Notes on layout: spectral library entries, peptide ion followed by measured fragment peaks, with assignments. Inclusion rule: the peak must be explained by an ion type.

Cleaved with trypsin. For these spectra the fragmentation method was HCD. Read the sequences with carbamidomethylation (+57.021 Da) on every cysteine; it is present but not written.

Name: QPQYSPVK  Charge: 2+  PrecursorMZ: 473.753
147.113 711 y1
157.097 30 SP-CO internal
169.133 251 PV-CO internal
185.092 43 SP internal
197.128 127 PV internal
198.122 28 a2
208.108 629 b2-H2O
209.091 704 b2-NH3
226.117 49 b2
246.181 136 y2
251.103 28 YS internal
264.133 37 QY-CO internal
266.150 31 SPV-H2O internal
284.160 97 SPV internal
292.129 52 QY internal
336.166 116 b3-H2O
337.150 999 b3-NH3
343.233 933 y3
352.192 118 y6-H2O++
361.150 99 QYS-H2O internal
379.158 28 QYS internal
401.212 44 y7-NH3++
409.724 59 y7++
412.256 56 y4-H2O
430.265 894 y4
464.747 727 parent-H2O++
499.228 190 b4-H2O
575.316 59 y5-H2O
586.260 701 b5-H2O
593.328 641 y5
703.379 113 y6-H2O
704.361 630 y6-NH3
721.385 299 y6
782.385 375 b7-H2O
Confidence: firm

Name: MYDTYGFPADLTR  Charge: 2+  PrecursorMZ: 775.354
175.119 173 y1
201.123 262 DL-CO internal
215.138 42 LT internal
217.082 108 DT internal
229.118 112 DL internal
267.116 506 a2
295.111 156 b2
362.135 167 YDT-H2O internal
380.145 87 YDT internal
389.251 244 y3
410.136 172 b3
437.167 39 DTYG internal
504.276 40 y4
511.187 81 b4
672.365 839 y6
801.417 430 y7-H2O
819.439 312 y7
876.458 999 y8
1039.521 456 y9
1140.566 242 y10
1255.598 392 y11
Confidence: firm

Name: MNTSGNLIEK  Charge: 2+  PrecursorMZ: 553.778
147.113 439 y1
198.087 83 NT-H2O internal
216.098 98 NT internal
218.096 71 a2
229.064 405 b2-NH3
243.134 65 IE internal
246.089 715 b2
258.144 267 y2-H2O
276.154 455 y2
285.155 121 GNL internal
341.218 61 NLI internal
347.138 111 b3
372.189 150 SGNL internal
389.239 417 y3
479.255 109 y9-H2O++
502.322 96 y4
673.386 688 y6
760.419 954 y7
861.472 999 y8
957.503 127 y9-H2O
975.509 390 y9
Confidence: firm